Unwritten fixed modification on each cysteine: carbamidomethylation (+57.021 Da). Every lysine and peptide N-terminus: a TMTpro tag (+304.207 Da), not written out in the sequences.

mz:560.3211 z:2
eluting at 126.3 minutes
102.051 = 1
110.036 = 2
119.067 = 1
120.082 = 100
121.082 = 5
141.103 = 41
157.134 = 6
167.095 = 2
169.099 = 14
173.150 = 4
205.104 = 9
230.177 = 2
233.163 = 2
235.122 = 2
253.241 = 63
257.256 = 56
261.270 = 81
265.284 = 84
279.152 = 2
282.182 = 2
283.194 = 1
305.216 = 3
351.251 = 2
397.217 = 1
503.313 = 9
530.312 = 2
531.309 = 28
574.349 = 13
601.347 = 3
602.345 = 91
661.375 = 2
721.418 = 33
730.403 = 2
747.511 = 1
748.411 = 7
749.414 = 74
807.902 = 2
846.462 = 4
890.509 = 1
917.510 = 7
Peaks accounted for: 120.082 immonium F | 602.345 b3+ | 749.414 b4+ | 721.418 a4+ | 531.309 b2+ | 574.349 a3+ | 503.313 a2+ | 917.510 b6+ | 846.462 b5+ | 305.216 whole tag | 282.182 internal-PAL
Putative peptide: PEAFPALA (highly likely, 90%)
Mods: only the fixed ones; Error: -1.8 ppm; Share of listed intensity explained: 48%; Backbone bonds with an ion: 5 of 7; Residues the ladder does not order: P1-E2, L7-A8

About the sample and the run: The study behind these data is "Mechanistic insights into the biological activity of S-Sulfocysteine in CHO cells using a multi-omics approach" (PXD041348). The sample originates from Cricetulus griseus. The sample: run type: fraction series; strain: CHO-K1 GS; material: cells; extract: tryptic peptides, high pH reversed-phase fraction; fraction: fraction 2. The proteins underwent trypsin digestion. The experiment used timsTOF Pro as its mass spectrometer.